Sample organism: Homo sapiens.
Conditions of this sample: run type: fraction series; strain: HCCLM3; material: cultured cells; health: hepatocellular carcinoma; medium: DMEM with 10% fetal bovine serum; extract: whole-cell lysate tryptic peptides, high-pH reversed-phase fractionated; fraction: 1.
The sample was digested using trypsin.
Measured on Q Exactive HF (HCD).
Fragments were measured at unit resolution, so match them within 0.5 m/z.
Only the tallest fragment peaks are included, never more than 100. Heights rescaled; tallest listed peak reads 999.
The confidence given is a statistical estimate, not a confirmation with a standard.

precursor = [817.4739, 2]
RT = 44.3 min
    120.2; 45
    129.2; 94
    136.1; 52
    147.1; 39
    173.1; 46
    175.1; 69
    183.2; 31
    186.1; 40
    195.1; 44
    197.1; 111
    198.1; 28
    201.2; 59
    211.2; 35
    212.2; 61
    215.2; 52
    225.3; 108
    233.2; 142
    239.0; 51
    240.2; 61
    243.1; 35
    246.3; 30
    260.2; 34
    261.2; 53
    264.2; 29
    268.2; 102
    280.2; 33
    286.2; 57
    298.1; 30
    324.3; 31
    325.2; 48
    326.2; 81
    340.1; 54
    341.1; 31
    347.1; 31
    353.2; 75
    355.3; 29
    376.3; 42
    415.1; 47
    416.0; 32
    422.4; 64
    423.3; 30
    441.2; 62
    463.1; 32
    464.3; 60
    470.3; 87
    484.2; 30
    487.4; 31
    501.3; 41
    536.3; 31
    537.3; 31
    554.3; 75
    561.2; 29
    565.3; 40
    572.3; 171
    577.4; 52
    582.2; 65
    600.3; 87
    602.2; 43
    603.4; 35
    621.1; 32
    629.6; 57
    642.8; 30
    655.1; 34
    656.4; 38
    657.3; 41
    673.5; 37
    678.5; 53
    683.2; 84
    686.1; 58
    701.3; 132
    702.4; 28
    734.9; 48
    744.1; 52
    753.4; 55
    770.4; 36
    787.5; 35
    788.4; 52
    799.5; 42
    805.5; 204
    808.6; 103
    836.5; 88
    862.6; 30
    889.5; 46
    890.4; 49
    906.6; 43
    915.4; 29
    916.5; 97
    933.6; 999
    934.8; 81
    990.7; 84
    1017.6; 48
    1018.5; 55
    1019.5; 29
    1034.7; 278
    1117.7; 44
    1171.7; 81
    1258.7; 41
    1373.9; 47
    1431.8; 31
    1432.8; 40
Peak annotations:
147.1: y1+ +K
260.2: y2+ +L
470.3: y4+ +PI
836.5: y7+ +PLR
933.6: y8+ +P
1034.7: y9+ +T
1171.7: y10+ +H
1258.7: y11+ +S
261.2: b2+ +FI
376.3: b3+ +D
600.3: b5+ +SH
701.3: b6+ +T
129.2: y1-H2O+
355.3: y3-H2O+
916.5: y8-NH3+
1017.6: y9-NH3+
582.2: b5-H2O+
683.2: b6-H2O+
233.2: a2+
572.3: a5+
808.6: p-H2O++
702.4: b6+ isotope
934.8: y8+ isotope
Top hit: FIDSHTPPLRPILK
P(correct): 0.99
Runners-up: n/a
PTMs: none
Elemental formula: C77H124N20O19
Theoretical neutral mass: 1632.9352 Da
Precursor mass error: -1.2 ppm
Bonds covered: 9 of 13
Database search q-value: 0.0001
Protein: Equilibrative nucleoside transporter 3 (SLC29A3, Q9BZD2)
Location: 290-303
Measured neutral mass: 1632.933 Da
Residues whose order the peaks leave open: F1-I2, P8-R10, P11-I12